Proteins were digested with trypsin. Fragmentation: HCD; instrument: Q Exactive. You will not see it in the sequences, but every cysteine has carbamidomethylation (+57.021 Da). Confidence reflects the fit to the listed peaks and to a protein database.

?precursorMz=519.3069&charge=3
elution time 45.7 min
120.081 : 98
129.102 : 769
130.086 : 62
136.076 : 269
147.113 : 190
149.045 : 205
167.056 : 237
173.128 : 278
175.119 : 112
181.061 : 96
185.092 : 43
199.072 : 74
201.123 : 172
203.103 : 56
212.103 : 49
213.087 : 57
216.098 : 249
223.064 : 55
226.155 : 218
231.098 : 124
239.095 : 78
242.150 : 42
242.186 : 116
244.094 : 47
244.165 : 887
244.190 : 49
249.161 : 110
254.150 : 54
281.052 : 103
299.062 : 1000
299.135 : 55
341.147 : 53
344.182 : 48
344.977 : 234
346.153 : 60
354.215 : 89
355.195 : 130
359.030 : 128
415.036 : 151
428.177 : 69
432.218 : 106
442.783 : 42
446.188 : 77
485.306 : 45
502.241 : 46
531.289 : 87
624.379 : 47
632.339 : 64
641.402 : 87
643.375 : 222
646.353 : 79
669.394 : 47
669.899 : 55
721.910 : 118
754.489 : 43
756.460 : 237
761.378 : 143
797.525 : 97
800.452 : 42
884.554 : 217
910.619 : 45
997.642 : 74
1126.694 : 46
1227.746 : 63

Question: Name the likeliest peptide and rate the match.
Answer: {"ISQTELKLGTLQPK": "firm, 99%"}

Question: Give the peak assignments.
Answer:
147.11	y1+ +K
244.17	y2+ +P
485.31	y4+ +LQ
643.38	y6+ +GT
756.46	y7+ +L
884.55	y8+ +K
442.78	y8++
997.64	y9+ +L
1126.69	y10+ +E
1227.75	y11+ +T
721.91	y13++ +SQ
201.12	b2+ +IS
800.45	b7+
129.10	y1-H2O+
130.09	y1-NH3+
226.16	y2-H2O+
354.22	y3-H2O+
355.20	y3-NH3+
669.39	y12-H2O++
173.13	a2+
344.18	internal-TEL
446.19	internal-SQTE
669.90	y12-H2O++ 13C

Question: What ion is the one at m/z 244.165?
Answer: The peak at m/z 244.165 is the ion y2+, which here means the last 2 residues (PK), charge 1+.

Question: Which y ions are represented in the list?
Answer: y1, y2, y4, y6, y7, y8, y9, y10, y11 and y13.

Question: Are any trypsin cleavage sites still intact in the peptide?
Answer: Cleavage did not occur after K7; the total is 1.

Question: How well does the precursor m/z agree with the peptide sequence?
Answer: The m/z should be 519.3066 in theory, so the error is +0.5 ppm.